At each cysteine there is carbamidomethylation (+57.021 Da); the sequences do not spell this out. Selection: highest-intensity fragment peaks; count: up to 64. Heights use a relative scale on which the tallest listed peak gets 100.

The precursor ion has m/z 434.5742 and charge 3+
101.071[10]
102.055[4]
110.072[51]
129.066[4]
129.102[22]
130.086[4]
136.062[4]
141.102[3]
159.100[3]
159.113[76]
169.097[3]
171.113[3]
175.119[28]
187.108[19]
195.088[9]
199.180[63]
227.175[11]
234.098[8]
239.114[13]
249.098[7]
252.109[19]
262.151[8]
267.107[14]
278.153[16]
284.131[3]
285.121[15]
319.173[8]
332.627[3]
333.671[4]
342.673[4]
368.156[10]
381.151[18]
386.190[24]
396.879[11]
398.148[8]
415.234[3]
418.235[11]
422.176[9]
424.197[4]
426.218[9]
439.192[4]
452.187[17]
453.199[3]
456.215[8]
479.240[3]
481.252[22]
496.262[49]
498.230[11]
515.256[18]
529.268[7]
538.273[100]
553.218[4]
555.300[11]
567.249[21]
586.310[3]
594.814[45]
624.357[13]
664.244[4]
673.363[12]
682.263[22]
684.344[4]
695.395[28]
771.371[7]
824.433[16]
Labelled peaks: 175.12 (y1 +R); 262.15 (y2 +S); 496.26 (y4 +PH); 624.36 (y5 +K); 695.40 (y6 +A); 824.43 (y7 +E); 481.25 (y8^2 +H); 538.27 (y10^2 +GG); 594.81 (y11^2 +I); 396.88 (y11^3); 227.18 (b2 +II); 479.24 (y4-NH3); 529.27 (y10-H2O^2); 555.30 (b11-H2O^2); 199.18 (a2); 171.11 (int IG); 195.09 (int GH); 239.11 (int HE-CO); 249.10 (int HE-H2O); 252.11 (int GGH); 267.11 (int HE); 381.15 (int GGHE); 102.06 (immonium E); 110.07 (immonium H)
Proposed peptides:
- IIGGHEAKPHSR (0.99)
Elemental formula: C56H92N20O16
Mass error: +0.6 ppm
Explained intensity: 57%
Measured neutral mass: 1300.701 Da

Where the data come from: The sample is from Homo sapiens. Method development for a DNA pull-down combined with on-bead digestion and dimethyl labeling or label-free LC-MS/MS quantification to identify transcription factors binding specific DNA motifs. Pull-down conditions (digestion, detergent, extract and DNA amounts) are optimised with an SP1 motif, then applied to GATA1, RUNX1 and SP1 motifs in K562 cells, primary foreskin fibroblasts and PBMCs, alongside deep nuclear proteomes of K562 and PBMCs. Conditions of this sample: material: peripheral blood mononuclear cell nuclear extract; treatment: none (nuclear proteome); extract: nuclear extract, FASP digest; method: label-free, UPS2 spike-in. Fragmentation technique: HCD.